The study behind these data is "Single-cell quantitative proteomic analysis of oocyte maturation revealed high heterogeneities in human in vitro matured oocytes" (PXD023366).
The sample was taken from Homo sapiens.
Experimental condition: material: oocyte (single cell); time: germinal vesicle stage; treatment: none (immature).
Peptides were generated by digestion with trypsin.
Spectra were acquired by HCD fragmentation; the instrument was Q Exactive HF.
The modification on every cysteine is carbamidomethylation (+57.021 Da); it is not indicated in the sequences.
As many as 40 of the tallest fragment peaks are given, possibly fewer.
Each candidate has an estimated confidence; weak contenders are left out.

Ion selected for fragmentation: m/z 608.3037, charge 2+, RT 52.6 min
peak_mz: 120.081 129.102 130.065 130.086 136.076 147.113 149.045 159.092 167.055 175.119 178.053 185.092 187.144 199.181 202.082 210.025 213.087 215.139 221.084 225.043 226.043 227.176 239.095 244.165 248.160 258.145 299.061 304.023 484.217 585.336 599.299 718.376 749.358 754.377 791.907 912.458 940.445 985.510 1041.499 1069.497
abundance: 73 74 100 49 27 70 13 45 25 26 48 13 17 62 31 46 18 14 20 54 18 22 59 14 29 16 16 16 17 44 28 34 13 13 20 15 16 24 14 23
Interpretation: ETFQLIWEK and a sodium ion in place of a proton (+21.982 Da), position not fixed by the fragments
Confidence: 25%
Measured neutral mass: 1214.593 Da
Labelled peaks:
147.11	y1 +K
484.22	y3 +WE[Cation:Na]
985.51	y7
1069.50	b8
129.10	y1-H2O
130.09	y1-NH3
213.09	b2-H2O
1041.50	a8
599.30	p-H2O²⁺
120.08	immonium F
159.09	immonium W